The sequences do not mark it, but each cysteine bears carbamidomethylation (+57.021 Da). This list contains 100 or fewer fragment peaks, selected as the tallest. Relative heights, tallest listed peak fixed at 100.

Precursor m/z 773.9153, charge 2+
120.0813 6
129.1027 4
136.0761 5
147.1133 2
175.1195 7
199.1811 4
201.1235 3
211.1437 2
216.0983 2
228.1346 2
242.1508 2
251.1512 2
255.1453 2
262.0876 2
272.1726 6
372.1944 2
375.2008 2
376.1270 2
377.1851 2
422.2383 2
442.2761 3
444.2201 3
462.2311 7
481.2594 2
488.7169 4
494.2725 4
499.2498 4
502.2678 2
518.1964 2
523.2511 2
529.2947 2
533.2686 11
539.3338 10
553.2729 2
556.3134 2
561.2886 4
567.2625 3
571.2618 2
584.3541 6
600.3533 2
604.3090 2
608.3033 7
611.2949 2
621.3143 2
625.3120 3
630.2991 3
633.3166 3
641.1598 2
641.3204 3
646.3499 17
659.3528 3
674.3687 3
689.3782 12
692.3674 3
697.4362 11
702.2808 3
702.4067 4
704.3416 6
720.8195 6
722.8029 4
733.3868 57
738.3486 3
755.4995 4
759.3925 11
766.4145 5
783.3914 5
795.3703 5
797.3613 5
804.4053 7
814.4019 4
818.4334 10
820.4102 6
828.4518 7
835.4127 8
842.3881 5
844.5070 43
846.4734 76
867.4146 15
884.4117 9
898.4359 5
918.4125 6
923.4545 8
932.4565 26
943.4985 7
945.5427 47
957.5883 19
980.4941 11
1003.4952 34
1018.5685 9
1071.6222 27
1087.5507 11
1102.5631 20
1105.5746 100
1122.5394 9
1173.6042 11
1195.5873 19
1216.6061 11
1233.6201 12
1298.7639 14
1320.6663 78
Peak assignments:
y1+ 175.1195
y3+ 375.2008
y4+ 462.2311
y5+ 533.2686
y6+ 646.3499
y7+ 733.3868
y8+ 846.4734
y9+ 945.5427
y10+ 1105.5746
y11+ 1233.6201
y12+ 1320.6663
y4-H2O+ 444.2201
y8-H2O+ 828.4518
y10-H2O+ 1087.5507
y11-NH3+ 1216.6061
y11-H2O++ 608.3033
a2+ 199.1811
int. LS 201.1235
int. SQ 216.0983
int. SQC 376.1270
Candidate sequences:
1. LLSQCVLSLASAER (very high, 99%)
Monoisotopic mass: 1545.8185 Da; Precursor mass error: -1.6 ppm; Intensity explained: 46%; Cleavages seen: 11 of 13; Residues the ladder does not order: A12-E13
Probable second peptide in the scan: DSSGQNLFINVVPR [z=2] - y2+ 272.1726, y5+ 584.3541, y6+ 697.4362, y7+ 844.5070, y8+ 957.5883

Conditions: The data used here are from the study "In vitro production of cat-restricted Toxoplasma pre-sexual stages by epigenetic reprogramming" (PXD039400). Species in the dataset: Homo sapiens and Toxoplasma gondii RH. Sample details: strain: RH AP2XII-1 mAID / AP2XI-2 mAID; material: infected human foreskin fibroblast cells; genotype: AP2XII-1 and AP2XI-2 conditional double knockdown (auxin-inducible degron); treatment: indole-3-acetic acid (AP2 depletion); time: 48 h; medium: DMEM with 10% fetal bovine serum. Digestion was done with trypsin. Tandem mass spectra were obtained on Q Exactive HF.